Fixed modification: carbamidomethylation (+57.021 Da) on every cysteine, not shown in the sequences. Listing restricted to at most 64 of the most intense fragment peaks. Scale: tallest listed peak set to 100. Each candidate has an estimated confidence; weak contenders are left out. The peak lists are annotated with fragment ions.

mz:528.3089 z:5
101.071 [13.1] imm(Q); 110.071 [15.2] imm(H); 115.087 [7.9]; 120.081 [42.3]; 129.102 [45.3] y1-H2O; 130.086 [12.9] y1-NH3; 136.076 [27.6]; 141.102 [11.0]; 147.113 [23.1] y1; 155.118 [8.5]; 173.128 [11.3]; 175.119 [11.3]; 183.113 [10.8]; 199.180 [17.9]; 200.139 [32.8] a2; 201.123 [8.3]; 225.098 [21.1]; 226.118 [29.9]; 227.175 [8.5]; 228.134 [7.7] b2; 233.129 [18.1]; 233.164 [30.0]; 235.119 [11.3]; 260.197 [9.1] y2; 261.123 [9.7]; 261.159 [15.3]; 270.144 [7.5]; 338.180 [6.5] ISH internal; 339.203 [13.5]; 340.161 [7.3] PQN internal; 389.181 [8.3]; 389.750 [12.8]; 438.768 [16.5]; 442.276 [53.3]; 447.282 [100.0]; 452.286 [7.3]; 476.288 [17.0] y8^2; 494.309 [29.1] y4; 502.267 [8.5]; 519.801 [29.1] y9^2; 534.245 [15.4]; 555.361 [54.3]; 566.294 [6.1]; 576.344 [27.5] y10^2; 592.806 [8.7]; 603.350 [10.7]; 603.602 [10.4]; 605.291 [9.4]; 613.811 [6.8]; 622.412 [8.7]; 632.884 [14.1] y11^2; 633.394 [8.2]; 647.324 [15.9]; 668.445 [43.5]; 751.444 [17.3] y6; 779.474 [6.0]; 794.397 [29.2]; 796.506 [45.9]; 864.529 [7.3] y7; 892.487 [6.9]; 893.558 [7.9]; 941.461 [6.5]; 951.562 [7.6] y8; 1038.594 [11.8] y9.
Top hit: NISHLDLKPQNILLSSLEKPHLK
Assignment confidence: very strong
Alternatives: nothing close
Modified residues: none
Chemical formula: C119H201N33O34
Monoisotopic mass: 2636.5014 Da
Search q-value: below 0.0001
Residues whose order the peaks leave open: N1-I2, S3-I12, E18-K19, P20-H21

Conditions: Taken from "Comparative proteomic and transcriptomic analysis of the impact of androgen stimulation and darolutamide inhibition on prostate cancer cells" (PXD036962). Organism: Homo sapiens. Protease for the digest: trypsin. Which instrument and fragmentation? Q Exactive Plus and HCD.